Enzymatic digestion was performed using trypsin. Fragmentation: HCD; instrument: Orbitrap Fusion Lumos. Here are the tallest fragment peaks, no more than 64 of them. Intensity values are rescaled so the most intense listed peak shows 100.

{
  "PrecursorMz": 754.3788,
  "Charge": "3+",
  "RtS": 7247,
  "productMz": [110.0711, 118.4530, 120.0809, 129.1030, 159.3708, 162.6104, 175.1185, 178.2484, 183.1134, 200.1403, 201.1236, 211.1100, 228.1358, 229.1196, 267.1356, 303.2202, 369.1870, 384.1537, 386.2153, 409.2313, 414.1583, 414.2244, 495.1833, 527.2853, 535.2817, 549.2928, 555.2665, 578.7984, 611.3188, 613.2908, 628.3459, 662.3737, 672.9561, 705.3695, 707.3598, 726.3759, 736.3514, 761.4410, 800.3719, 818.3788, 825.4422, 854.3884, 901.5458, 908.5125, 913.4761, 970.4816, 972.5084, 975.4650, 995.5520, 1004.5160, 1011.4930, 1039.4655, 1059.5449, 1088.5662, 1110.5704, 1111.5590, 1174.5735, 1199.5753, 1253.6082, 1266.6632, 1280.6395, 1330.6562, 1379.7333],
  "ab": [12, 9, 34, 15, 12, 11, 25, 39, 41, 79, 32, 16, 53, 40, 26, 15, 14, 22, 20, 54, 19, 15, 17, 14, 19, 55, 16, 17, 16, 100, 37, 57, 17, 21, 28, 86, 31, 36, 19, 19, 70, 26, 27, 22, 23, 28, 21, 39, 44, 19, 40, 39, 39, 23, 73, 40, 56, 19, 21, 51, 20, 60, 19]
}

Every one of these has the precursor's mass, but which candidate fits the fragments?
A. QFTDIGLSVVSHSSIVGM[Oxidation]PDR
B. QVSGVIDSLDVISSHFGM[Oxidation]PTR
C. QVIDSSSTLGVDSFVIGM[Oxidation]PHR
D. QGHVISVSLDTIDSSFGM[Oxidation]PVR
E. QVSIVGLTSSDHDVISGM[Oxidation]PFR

C
Matched b and y ions per candidate: 1 for A, 2 for B, 11 for C, 2 for D and 4 for E.

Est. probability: 0.99
Peak assignments:
y1 175.1185
y3 409.2313
y5 613.2908
y6 726.3759
y7 825.4422
y8 972.5084
y9 1059.5449
y10 1174.5735
y12 1330.6562
b2 228.1358
b8 818.3788
y5-CH4SO 549.2928
y6-CH4SO 662.3737
y7-CH4SO 761.4410
y8-CH4SO 908.5125
y10-CH4SO 1110.5704
y12-CH4SO 1266.6632
b2-NH3 211.1100
b8-H2O 800.3719
b9-H2O 913.4761
b10-H2O 970.4816
a2 200.1403
H immonium 110.0711
F immonium 120.0809